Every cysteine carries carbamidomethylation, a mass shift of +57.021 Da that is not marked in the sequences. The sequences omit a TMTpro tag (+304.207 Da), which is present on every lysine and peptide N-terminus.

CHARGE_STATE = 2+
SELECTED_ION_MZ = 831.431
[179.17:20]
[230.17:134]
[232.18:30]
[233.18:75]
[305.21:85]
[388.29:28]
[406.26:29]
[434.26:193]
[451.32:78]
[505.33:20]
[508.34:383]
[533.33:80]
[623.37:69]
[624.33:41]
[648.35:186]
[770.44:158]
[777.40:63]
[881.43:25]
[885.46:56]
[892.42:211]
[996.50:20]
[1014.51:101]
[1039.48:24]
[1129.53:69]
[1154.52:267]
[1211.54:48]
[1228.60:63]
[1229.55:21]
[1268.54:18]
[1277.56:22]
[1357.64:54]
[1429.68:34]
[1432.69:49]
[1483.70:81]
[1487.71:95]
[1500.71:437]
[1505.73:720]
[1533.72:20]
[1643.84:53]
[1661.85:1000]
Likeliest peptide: EVDEDFDGK (very high)
Modifications: only the fixed ones
Theoretical neutral mass: 1660.8441 Da
Share of listed intensity explained: 62%
Bonds covered: 8 of 8
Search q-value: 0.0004
Source protein: EF-hand domain-containing protein D1 (EFHD1, A0A9F2QWZ2)
Position in protein: 143-151
Measured neutral mass: 1660.847 Da
Residues the ladder does not order: none
Fragment assignments: 305.21 = intact tag, 406.26 = a1, 434.26 = b1, 451.32 = y1, 505.33 = a2, 508.34 = y2, 533.33 = b2, 623.37 = y3, 648.35 = b3, 770.44 = y4, 777.40 = b4, 885.46 = y5, 892.42 = b5, 996.50 = y6-H2O, 1014.51 = y6, 1129.53 = y7, 1154.52 = b7, 1211.54 = b8, 1228.60 = y8, 1661.85 = precursor

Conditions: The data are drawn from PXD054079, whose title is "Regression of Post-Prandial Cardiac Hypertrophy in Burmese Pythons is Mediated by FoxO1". organism=Python bivittatus. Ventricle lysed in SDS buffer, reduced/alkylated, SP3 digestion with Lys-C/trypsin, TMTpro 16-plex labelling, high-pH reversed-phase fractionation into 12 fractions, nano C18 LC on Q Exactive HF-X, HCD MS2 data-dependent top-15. Experimental condition: material: heart ventricle tissue; mixed: pooled feeding timepoints (TMT multiplex). Digestion protease: trypsin. Measured on Q Exactive HF-X. Fragments with a clear isotope pattern were recalculated as singly charged ions.